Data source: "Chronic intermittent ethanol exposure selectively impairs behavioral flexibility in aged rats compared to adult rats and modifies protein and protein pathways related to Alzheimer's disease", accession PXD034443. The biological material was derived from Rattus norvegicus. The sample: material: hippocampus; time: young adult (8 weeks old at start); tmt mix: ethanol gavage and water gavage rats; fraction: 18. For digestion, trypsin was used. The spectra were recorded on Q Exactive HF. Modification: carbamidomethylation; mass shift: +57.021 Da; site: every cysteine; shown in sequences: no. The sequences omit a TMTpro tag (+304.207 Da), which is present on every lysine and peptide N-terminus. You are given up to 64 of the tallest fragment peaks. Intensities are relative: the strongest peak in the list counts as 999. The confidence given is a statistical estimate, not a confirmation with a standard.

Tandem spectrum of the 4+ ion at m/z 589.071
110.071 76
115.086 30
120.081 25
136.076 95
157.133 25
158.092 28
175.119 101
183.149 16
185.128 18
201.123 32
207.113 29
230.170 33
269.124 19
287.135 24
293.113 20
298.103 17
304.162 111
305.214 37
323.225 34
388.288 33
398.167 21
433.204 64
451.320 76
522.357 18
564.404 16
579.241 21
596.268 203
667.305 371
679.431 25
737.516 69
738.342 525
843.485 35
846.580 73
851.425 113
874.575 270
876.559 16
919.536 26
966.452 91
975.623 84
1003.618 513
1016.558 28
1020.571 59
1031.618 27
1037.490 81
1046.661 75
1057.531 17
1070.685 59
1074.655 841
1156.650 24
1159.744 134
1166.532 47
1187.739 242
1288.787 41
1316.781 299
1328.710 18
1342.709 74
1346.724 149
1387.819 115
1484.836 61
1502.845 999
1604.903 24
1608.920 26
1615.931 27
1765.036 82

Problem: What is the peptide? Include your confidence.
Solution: KHEAIEADIAAYEER 0.99

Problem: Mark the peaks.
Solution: imm H at 110.07; imm Y at 136.08; internal AI-CO at 157.13; y1-NH3 at 158.09; y1 at 175.12; internal AI at 185.13; y2-NH3 at 287.14; internal YE at 293.11; y2 at 304.16; tag ion at 305.21; y3 at 433.20; y4-NH3 at 579.24; y4 at 596.27; y5 at 667.31; b1 at 737.52; y6 at 738.34; a2 at 846.58; y7 at 851.43; b2 at 874.58; y8 at 966.45; a3 at 975.62; b3 at 1003.62; b13-H2O^2+ at 1016.56; y9 at 1037.49; a4 at 1046.66; b4 at 1074.66; a5 at 1159.74; y10 at 1166.53; b5 at 1187.74; a6 at 1288.79; b6 at 1316.78; b7 at 1387.82; b8-H2O at 1484.84; b8 at 1502.85; b9 at 1615.93

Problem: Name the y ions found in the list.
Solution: y1, y2, y3, y4, y5, y6, y7, y8, y9 and y10.

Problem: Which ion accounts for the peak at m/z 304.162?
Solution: m/z 304.162 corresponds to y2, i.e. the last 2 residues (ER), charge 1+.

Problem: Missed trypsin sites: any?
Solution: 1 found, after K1.